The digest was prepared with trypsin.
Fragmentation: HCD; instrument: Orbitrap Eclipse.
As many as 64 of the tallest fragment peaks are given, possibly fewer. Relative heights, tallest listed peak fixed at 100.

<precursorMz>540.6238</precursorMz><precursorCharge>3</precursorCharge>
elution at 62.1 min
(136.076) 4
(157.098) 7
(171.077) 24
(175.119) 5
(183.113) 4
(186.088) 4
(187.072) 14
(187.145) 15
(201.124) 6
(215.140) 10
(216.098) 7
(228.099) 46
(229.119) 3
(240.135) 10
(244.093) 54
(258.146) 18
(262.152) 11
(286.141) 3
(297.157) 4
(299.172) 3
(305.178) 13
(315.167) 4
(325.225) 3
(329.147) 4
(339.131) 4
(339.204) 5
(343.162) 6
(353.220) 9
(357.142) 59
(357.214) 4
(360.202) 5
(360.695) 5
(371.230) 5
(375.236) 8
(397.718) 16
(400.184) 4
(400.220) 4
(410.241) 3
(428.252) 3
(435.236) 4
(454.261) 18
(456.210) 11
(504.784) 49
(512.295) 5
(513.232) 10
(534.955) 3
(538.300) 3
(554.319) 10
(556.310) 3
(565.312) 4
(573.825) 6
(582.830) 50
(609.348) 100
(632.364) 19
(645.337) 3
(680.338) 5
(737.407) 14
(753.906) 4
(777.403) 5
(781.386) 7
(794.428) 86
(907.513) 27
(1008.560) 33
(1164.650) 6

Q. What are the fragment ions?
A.
175.119  y1 +R
262.152  y2 +S
375.236  y3 +L
512.295  y4 +H
609.348  y5 +P
305.178  y5++
737.407  y6 +Q
794.428  y7 +G
397.718  y7++
907.513  y8 +L
454.261  y8++
1008.560  y9 +T
504.784  y9++
554.319  y10++ +V
1164.650  y11 +G
582.830  y11++
632.364  y12++ +V
753.906  y15++ +GGE
171.077  b2 +[+42.0106]-AG
228.099  b3 +G
357.142  b4 +E
456.210  b5 +V
513.232  b6 +G
360.202  y6-H2O++
360.695  y6-NH3++
777.403  y7-NH3
573.825  y11-H2O++
339.131  b4-H2O
329.147  a4
157.098  VG internal
183.113  VT-H2O internal
186.088  GQ internal
187.072  GE internal
187.145  TL-CO internal
201.124  VT internal
215.140  TL internal
229.119  EV internal
240.135  GVT-H2O internal
244.093  GGE internal
258.146  GVT internal
286.141  GEV internal
299.172  LGQ internal
343.162  GGEV internal
357.214  VGVT internal
371.230  GVTL internal
400.220  TLGQ internal
435.236  PHLS internal

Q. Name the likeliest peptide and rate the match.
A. [+42.0106]-AGGEVGVTLGQPHLSR (firm, 99%)

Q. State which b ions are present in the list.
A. b2, b3, b4, b5 and b6.

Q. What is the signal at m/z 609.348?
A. m/z 609.348 represents y5, namely the last 5 residues (PHLSR), charge 1+.

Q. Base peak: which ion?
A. m/z 609.348 = y5; the last 5 residues (PHLSR), charge 1+.